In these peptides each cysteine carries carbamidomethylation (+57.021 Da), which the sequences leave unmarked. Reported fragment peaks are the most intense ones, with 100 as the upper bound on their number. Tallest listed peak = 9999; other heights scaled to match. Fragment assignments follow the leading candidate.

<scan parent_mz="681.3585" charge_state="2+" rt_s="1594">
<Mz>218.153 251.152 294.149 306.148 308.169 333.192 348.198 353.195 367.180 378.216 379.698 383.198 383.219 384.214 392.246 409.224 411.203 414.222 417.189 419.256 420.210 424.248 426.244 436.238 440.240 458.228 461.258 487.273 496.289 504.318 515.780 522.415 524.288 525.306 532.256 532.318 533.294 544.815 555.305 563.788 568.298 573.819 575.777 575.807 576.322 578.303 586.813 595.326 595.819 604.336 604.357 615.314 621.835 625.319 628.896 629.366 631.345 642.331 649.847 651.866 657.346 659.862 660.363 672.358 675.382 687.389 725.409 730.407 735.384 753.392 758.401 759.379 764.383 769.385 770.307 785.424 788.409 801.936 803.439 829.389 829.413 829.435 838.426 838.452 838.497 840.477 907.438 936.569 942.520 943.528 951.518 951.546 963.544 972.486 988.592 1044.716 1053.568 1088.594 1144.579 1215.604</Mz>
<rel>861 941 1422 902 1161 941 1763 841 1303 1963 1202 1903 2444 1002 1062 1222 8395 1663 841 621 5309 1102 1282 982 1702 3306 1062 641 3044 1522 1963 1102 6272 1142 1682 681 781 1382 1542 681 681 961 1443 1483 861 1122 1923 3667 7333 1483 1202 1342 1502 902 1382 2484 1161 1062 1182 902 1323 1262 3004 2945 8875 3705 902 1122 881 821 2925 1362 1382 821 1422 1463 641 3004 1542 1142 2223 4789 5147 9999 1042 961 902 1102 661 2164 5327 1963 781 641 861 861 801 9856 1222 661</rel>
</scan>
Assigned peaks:
ion	m/z
y2	218.153
y4	420.210
y5	533.294
y6	604.336
y7	675.382
y8	838.426
y9	951.518
y10	1088.594
y11++	595.326
b4	411.203
b5	524.288
b7	758.401
b7++	379.698
b8	829.413
b9	942.520
b11	1144.579
b12	1215.604
y7-H2O	657.346
y11-NH3++	586.813
y12-H2O++	621.835
b11-H2O++	563.788
a5	496.289
p-H2O++	672.358
YAA internal	306.148
LYA internal	348.198
Interpretation: TATHLYAAISDAK
Confidence: 99%
Could also be: none in contention
Modified residues: none
Chemical formula: C60H96N16O20
Theoretical neutral mass: 1360.6987 Da
Error: +2.8 ppm
Explained intensity: 40%
Observed mass: 1360.702 Da
Order taken from the database: T1-A2, S10-D11

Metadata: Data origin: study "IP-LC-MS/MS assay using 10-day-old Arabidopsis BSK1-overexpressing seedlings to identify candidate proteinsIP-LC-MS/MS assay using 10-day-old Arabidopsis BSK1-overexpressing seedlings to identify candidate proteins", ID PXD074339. The sample was taken from Arabidopsis thaliana. Protease for the digest: trypsin. MS instrument: timsTOF Pro | fragmentation: CID.